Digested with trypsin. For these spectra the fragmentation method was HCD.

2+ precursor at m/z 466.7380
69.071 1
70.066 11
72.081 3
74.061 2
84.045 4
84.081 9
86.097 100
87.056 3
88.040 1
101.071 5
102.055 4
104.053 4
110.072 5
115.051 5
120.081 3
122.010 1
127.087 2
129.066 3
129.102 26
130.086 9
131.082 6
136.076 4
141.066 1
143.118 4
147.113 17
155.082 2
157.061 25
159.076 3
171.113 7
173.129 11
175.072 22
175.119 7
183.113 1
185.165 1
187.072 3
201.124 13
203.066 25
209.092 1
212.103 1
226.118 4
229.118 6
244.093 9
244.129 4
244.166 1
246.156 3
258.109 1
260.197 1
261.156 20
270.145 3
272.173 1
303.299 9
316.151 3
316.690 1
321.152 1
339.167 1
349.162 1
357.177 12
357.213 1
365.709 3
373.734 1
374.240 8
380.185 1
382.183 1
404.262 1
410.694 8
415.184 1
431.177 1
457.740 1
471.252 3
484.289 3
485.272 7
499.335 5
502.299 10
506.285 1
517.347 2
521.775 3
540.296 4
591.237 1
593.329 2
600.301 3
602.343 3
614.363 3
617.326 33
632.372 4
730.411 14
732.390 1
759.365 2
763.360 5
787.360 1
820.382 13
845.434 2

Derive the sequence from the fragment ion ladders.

Charge 2+ and m/z 466.7380 put the neutral mass of the precursor at 931.461 Da.

y ladder (C-terminus first), start = water + proton (19.018):
y1 147.113: +128.095 = K
y2 261.156: +114.043 = N
y3 374.240: +113.084 = L/I
y4 502.299: +128.059 = Q
y5 617.326: +115.027 = D
y6 730.411: +113.085 = L/I
y7 845.434: +115.023 = D
Delta (MH+ - last y): 87.03 = S

b ladder as read from the N-terminus, with a proton (1.007) as the base:
b2 203.066: +202.059 = a gap that may be A + M, or D + S (this step gives no order)
b3 316.151: +113.085 = L/I
b4 431.177: +115.026 = D

The matching peptide is SDIDQINK; 931.461 Da is its calculated mass. The mass differences alone cannot distinguish L from I.

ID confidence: confident, 99%
Explained peaks: 84.045: immonium Q-NH3; 84.081: immonium K-NH3; 86.097: immonium L/I; 87.056: immonium N; 88.040: immonium D; 101.071: immonium Q; 129.102: y1-H2O; 130.086: y1-NH3; 147.113: y1; 175.072: a2; 201.124: int DI-CO; 203.066: b2; 229.118: int DI; 244.093: int DQ; 244.129: y2-NH3; 261.156: y2; 316.151: b3; 357.177: int IDQ; 357.213: y3-NH3; 365.709: y6++; 374.240: y3; 431.177: b4; 484.289: y4-H2O; 485.272: y4-NH3; 502.299: y4; 600.301: y5-NH3; 617.326: y5; 730.411: y6; 845.434: y7